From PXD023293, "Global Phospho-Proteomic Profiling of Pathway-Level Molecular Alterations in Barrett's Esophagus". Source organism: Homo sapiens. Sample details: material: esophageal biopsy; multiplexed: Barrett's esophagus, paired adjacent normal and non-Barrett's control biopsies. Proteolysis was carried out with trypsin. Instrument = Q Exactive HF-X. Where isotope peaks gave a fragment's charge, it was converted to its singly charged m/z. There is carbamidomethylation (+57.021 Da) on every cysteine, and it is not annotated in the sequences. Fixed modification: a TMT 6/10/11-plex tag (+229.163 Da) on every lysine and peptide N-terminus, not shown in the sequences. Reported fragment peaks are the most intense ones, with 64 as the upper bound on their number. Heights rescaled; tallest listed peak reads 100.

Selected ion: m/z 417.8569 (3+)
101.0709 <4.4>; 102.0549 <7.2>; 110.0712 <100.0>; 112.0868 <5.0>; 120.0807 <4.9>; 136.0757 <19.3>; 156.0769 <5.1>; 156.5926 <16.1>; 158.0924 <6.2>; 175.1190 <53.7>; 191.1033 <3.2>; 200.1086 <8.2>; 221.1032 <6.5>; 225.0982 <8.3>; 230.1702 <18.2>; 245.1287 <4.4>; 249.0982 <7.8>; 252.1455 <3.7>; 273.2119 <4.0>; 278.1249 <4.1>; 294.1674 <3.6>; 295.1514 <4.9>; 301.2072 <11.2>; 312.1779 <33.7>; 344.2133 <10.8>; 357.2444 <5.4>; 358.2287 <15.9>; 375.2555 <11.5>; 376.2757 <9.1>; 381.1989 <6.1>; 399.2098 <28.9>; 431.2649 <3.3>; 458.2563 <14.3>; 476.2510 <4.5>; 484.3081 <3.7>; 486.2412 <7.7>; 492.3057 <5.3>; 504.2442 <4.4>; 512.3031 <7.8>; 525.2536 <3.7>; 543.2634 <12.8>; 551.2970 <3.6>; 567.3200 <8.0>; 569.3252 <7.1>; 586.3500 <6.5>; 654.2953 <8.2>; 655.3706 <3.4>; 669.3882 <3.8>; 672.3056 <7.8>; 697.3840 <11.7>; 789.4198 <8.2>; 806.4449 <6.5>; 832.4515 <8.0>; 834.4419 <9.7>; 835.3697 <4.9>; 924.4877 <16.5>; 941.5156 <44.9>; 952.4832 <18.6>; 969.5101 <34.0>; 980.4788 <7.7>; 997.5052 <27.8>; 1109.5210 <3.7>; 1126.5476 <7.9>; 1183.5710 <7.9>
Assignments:
175.12	y1 +R
312.18	y2 +H
156.59	y2^2+
344.21	b1 +N
504.24	b2 +C
158.09	y1-NH3
294.17	y2-H2O
295.15	y2-NH3
476.25	a2
102.05	imm. E
110.07	imm. H
112.09	imm. R-NH3
120.08	imm. F
230.17	whole tag
Best hit: NCCFEHR
Posterior probability: 80%